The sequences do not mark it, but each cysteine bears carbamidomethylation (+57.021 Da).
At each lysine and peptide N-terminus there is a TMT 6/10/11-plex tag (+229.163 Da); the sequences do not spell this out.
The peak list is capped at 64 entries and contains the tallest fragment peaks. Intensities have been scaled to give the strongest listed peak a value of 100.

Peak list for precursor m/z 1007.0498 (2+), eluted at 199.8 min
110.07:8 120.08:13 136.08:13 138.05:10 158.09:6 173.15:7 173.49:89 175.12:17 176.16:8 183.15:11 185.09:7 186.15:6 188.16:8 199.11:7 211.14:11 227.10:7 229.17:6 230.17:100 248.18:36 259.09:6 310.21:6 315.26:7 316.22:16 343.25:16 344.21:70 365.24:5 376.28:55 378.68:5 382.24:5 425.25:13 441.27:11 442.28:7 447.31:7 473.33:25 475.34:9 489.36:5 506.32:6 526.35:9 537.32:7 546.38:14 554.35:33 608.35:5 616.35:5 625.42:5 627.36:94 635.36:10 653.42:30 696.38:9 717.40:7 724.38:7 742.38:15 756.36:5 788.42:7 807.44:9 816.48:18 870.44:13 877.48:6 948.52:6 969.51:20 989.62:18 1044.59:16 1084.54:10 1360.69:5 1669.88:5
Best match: NPLVYLDVGADGQPLGR, firm, 99%
Intensity explained: 55%; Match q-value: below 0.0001; From protein: Peptidyl-prolyl cis-trans isomerase (PPIF, F1S2E3); Protein's organism: Sus scrofa; Order not fixed by the main ion series: G9-A10, G12-Q13, P14-G16
Fragment annotation:
110.07 8 ?
120.08 13 ?
136.08 13 immonium Y
138.05 10 ?
158.09 6 y1-NH3
173.15 7 ?
173.49 89 ?
175.12 17 y1
176.16 8 ?
183.15 11 PL-CO internal
185.09 7 ?
186.15 6 ?
188.16 8 ?
199.11 7 ?
211.14 11 PL internal
227.10 7 ?
229.17 6 ?
230.17 100 cleaved tag
248.18 36 ?
259.09 6 ?
310.21 6 PLV internal
315.26 7 ?
316.22 16 a1
343.25 16 ?
344.21 70 b1
365.24 5 ?
376.28 55 ?
378.68 5 ?
382.24 5 ?
425.25 13 y4-NH3
441.27 11 b2
442.28 7 y4
447.31 7 ?
473.33 25 ?
475.34 9 ?
489.36 5 ?
506.32 6 ?
526.35 9 a3
537.32 7 ?
546.38 14 ?
554.35 33 b3
608.35 5 ?
616.35 5 ?
625.42 5 a4
627.36 94 y6
635.36 10 ?
653.42 30 b4
696.38 9 ?
717.40 7 ?
724.38 7 y7-H2O
742.38 15 y7
756.36 5 ?
788.42 7 ?
807.44 9 ?
816.48 18 b5
870.44 13 y9
877.48 6 ?
948.52 6 ?
969.51 20 y10
989.62 18 ?
1044.59 16 b7
1084.54 10 y11
1360.69 5 y13
1669.88 5 y16

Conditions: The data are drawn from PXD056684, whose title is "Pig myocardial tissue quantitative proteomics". The specimen is from Sus scrofa domesticus. Recorded for this sample: strain: Large White; material: myocardial tissue. Proteins were subjected to digestion with trypsin. MS2 spectra: HCD, acquired on Orbitrap Fusion.